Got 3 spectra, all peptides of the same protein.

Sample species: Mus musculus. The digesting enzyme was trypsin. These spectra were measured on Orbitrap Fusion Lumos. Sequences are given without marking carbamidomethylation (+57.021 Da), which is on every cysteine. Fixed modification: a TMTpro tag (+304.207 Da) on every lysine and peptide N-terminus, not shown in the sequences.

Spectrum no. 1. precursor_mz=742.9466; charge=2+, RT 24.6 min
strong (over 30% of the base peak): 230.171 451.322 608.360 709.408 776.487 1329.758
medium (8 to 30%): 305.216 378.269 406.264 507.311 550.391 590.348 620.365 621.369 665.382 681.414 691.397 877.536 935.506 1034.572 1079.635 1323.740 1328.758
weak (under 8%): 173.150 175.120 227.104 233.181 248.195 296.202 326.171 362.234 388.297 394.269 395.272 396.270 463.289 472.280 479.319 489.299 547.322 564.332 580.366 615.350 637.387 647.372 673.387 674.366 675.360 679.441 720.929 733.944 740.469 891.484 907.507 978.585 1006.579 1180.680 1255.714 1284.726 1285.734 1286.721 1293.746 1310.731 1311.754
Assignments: internal PE 227.104 | tag ion 305.216 | internal PEV 326.171 | a1 378.269 | b1 406.264 | y1 451.322 | a2 479.319 | b2-H2O 489.299 | b2 507.311 | y2 550.391 | a3 580.366 | b3-H2O 590.348 | b3 608.360 | y3 679.441 | a4 681.414 | b4-H2O 691.397 | b4 709.408 | precursor-H2O^2 733.944 | y4 776.487 | y5 877.536 | a6 907.507 | b6 935.506 | y6 978.585 | a7 1006.579 | b7 1034.572 | y7 1079.635
Possible sequences:
1. TTTTPEVK (99%)

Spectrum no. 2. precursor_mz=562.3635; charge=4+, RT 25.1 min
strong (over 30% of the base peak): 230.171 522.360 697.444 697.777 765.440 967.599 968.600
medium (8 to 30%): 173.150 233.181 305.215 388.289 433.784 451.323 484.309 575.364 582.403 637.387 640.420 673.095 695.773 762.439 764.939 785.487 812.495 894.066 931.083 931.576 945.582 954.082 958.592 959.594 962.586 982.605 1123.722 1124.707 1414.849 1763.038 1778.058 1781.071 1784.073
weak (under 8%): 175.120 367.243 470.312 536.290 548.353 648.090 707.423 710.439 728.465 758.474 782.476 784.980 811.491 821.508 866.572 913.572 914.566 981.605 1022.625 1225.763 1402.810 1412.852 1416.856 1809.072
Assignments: tag ion 305.215 | b2^2 433.784 | y1 451.323 | b3^2 484.309 | y2 522.360 | y3 637.387 | y6^2 640.420 | b2 866.572 | b3 967.599 | precursor^2 1123.722
Possible sequences:
1. KETPLKDAK (99%)

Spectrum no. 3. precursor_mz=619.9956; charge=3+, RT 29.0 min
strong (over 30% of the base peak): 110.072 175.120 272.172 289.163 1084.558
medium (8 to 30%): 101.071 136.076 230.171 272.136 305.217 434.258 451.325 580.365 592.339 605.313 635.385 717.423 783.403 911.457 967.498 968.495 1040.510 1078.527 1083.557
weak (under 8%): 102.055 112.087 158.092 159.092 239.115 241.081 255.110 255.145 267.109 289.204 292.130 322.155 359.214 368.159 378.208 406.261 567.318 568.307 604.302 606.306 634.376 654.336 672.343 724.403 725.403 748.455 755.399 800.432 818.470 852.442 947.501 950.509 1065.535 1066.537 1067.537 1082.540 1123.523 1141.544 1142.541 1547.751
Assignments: immonium Q 101.071 | immonium E 102.055 | immonium H 110.072 | immonium Y 136.076 | immonium W 159.092 | tag ion 305.217 | y3^2 359.214 | internal ETH 368.159 | a1 406.261 | b1 434.258 | y1 451.325 | y2 580.365 | a2 592.339 | y3 717.423 | a3 755.399 | b3 783.403 | y4 818.470 | b4 911.457 | y5 947.501 | b5 1040.510 | b6-H2O 1123.523 | b6 1141.544 | b6 13C 1142.541
Possible sequences:
1. EWYQETHEK (99%)

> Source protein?
Microtubule-associated protein 1B (Map1b, P14873).